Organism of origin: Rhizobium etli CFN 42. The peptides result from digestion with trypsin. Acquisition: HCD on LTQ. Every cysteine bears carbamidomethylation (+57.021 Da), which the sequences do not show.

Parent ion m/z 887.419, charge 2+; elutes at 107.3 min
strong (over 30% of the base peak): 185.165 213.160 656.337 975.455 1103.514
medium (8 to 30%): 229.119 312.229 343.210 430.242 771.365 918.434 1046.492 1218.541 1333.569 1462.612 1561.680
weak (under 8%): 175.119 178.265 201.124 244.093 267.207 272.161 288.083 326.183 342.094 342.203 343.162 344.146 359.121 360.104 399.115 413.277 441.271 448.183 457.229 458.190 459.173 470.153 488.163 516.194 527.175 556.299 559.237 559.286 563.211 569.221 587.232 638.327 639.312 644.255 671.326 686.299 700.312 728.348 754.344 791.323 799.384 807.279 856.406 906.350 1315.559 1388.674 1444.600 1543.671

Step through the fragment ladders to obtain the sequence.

Since the precursor at m/z 887.419 has charge 2+, its neutral mass is 1772.823 Da.

Reading the y ions from the C-terminus, with water plus a proton (19.018) as the start:
y1 175.119: +156.101 = R
y3 343.210: +168.091 = possibly A + P
y4 430.242: +87.032 = S
y5 559.286: +129.044 = E
y6 656.337: +97.051 = P
y7 771.365: +115.028 = D
y8 918.434: +147.069 = F
y9 975.455: +57.021 = G
y10 1046.492: +71.037 = A
y11 1103.514: +57.022 = G
y12 1218.541: +115.027 = D
y13 1333.569: +115.028 = D
y14 1462.612: +129.043 = E
y15 1561.680: +99.068 = V
MH+ exceeds the last y ion by 212.15, corresponding to possibly L/I + V

b series read N-terminus first; origin at a proton (1.007):
b2 213.160: +212.153 = possibly L/I + V
b3 312.229: +99.069 = V
b4 441.271: +129.042 = E
b5 556.299: +115.028 = D
b6 671.326: +115.027 = D
b7 728.348: +57.022 = G
b8 799.384: +71.036 = A
b9 856.406: +57.022 = G

Together the steps give (212.153 Da)VEDDGAGFDPES(168.091 Da)R, with each open stretch written as its mass.

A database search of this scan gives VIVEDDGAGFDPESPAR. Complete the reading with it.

212.153 Da is VI, whose residues add up to 212.152.
168.091 Da is PA, whose residues add up to 168.090.
Calculated mass 1772.822 Da; observed 1772.823 Da.

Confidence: secure
Assigned peaks:
y1: 175.119
a2: 185.165
internal VE-CO: 201.124
b2: 213.160
internal VE: 229.119
internal DGA: 244.093
internal DDG: 288.083
b3: 312.229
y3-NH3: 326.183
internal EDD-H2O: 342.094
internal IVE: 342.203
y3: 343.210
internal VED: 344.146
internal DDGA: 359.121
internal EDD: 360.104
a4: 413.277
y4: 430.242
b4: 441.271
internal IVED: 457.229
internal VEDD: 459.173
b5: 556.299
y5: 559.286
y6-H2O: 638.327
y6-NH3: 639.312
y6: 656.337
b6: 671.326
b7: 728.348
y7-NH3: 754.344
y7: 771.365
b8: 799.384
b9: 856.406
y8: 918.434
y9: 975.455
y10: 1046.492
y11: 1103.514
y12: 1218.541
y13-H2O: 1315.559
y13: 1333.569
y14-H2O: 1444.600
y14: 1462.612
y15-H2O: 1543.671
y15: 1561.680